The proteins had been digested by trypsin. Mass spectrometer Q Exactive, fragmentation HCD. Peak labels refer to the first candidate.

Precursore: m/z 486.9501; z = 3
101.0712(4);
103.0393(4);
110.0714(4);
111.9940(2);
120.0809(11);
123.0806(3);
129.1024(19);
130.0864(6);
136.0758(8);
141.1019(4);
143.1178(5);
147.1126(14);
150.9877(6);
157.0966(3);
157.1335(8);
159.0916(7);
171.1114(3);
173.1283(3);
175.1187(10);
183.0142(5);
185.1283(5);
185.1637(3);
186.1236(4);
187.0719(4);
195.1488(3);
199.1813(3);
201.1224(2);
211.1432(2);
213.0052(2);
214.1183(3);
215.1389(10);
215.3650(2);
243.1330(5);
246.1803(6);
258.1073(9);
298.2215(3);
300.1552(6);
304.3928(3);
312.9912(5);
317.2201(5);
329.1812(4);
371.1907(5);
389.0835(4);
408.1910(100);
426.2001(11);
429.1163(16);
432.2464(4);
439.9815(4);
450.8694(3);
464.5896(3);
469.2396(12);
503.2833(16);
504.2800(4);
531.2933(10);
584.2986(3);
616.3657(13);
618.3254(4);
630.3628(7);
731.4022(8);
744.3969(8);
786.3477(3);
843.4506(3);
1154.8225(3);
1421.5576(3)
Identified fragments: [(129.10, "y_1-H2O"), (130.09, "y_1-NH3"), (147.11, "y_1"), (246.18, "y_2"), (317.22, "y_3"), (432.25, "y_4"), (503.28, "y_5"), (531.29, "b_5"), (616.37, "y_6"), (630.36, "b_6"), (744.40, "b_7")]
Assignment: KMLTGVNVLADAVK
Match confidence: secure, 99%
Modified residues: none
Chemical formula: C64H115N17O19S
Calculated mass: 1457.8276 Da
Cleavages seen: 9 of 13